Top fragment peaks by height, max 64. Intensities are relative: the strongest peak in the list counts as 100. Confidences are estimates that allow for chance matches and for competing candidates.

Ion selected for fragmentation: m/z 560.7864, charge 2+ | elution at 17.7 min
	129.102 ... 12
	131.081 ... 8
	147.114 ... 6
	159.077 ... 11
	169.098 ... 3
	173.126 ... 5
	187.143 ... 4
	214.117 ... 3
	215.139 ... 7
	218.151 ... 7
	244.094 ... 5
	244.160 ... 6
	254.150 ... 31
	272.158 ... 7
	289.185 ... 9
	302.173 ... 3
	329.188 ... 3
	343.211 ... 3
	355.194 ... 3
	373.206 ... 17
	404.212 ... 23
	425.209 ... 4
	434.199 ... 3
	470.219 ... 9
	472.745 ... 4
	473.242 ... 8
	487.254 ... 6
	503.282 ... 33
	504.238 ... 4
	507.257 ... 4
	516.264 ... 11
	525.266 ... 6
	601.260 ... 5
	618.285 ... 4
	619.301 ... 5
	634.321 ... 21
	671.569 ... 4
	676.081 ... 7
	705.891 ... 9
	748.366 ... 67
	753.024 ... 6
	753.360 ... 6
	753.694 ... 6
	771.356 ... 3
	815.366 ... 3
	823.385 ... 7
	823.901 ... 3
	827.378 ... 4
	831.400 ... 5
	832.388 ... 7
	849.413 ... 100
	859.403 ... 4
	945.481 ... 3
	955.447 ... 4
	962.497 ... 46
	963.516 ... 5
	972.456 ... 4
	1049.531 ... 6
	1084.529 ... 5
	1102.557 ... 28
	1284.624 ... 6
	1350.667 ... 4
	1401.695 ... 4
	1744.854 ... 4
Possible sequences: {"ASLTNMVDAAK": 0.99}
Calculated mass: 1119.5594 Da; Share of listed intensity explained: 75%; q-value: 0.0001
Interpreted peaks: 849.413: y8 | 748.366: y7 | 962.497: y9 | 503.282: y5 | 254.150: b3-18 | 404.212: y4 | 634.321: y6 | 373.206: b4 | 129.102: y1-18 | 159.077: b2 | 516.264: y10-18^2+ | 470.219: b5-17 | 289.185: y3 | 131.081: a2 | 473.242: y9-17^2+ | 218.151: y2 | 215.139: int(LT) | 272.158: b3 | 832.388: b8 | 487.254: b5 | 525.266: y10^2+ | 147.114: y1 | 1049.531: y10 | 831.400: y8-18 | 601.260: b6-17 | 472.745: y9-18^2+ | 618.285: b6 | 187.143: int(LT-28) | 425.209: y8^2+ | 302.173: int(SLT) | 355.194: b4-18 | 815.366: b8-17 | 945.481: y9-17

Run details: The digesting enzyme was trypsin. These spectra were measured on TripleTOF 6600+.